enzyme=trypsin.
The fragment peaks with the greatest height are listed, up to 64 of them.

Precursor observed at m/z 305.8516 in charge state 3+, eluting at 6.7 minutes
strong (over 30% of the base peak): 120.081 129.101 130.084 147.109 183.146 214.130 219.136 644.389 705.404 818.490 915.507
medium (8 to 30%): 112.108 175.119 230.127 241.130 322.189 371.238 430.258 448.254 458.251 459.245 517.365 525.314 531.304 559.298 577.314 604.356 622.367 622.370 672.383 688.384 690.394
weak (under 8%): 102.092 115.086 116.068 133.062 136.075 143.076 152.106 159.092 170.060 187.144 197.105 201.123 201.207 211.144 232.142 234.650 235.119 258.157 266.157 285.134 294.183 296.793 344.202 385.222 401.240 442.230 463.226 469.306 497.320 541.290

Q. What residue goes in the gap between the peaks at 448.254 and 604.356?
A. Subtraction gives 156.102, which matches the residue mass of arginine (R) (156.101).

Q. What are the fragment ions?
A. 294.183 y_2 +FK, 448.254 y_4 +PG, 604.356 y_5 +R, 705.404 y_6 +T, 818.490 y_7 +L, 211.144 b_2 +PL, 234.650 b_4^2 +TR, 622.367 b_6 +PG, 385.222 b_7^2 +F, 129.101 y_1-H2O, 688.384 y_6-NH3, 344.202 y_6-H2O^2, 371.238 int LTR, 458.251 int RPGF, 120.081 imm(F)

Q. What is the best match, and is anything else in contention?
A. PLTRPGFK (99%)

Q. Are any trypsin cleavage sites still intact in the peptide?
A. No, none.

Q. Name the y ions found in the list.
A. y2, y4, y5, y6 and y7.